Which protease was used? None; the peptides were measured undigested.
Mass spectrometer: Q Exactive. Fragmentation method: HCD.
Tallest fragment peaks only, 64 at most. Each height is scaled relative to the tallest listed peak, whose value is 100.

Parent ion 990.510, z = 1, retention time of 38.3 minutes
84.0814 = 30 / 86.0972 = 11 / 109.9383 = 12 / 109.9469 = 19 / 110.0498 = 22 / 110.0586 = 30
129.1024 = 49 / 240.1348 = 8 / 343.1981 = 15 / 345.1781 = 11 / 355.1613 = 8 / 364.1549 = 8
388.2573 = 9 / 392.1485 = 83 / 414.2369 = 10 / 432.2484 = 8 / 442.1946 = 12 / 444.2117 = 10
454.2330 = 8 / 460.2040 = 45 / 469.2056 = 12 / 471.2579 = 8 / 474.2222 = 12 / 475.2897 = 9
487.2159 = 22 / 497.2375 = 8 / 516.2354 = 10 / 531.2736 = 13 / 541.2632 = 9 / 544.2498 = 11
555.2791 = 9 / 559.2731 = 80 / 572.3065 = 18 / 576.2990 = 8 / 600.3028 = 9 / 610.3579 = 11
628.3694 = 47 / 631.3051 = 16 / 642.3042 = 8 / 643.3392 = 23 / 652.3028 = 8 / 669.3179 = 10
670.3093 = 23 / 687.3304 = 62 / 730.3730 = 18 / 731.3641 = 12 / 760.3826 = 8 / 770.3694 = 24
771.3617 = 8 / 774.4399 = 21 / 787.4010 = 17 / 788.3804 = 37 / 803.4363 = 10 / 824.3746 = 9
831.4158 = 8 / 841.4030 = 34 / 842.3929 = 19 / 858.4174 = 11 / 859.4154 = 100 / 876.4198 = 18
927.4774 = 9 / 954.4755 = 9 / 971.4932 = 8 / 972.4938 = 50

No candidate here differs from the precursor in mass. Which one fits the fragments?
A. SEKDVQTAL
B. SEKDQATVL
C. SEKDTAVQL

A, sequence SEKDVQTAL. Matching the b and y ions to the spectrum gives 8 for A, 4 for B and 5 for C.

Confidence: 99%
Peaks accounted for: imm K-NH3 at 84.08 | imm L/I at 86.10 | KDV internal at 343.20 | b3 at 345.18 | y4-H2O at 414.24 | y4 at 432.25 | b4-H2O at 442.19 | DVQT internal at 444.21 | b4 at 460.20 | KDVQ internal at 471.26 | b5-H2O at 541.26 | b5 at 559.27 | b6-H2O at 669.32 | b6-NH3 at 670.31 | b6 at 687.33 | a7 at 760.38 | b7-H2O at 770.37 | b7-NH3 at 771.36 | y7 at 774.44 | b7 at 788.38 | b8-H2O at 841.40 | b8-NH3 at 842.39 | b8 at 859.42 | parent-H2O at 972.49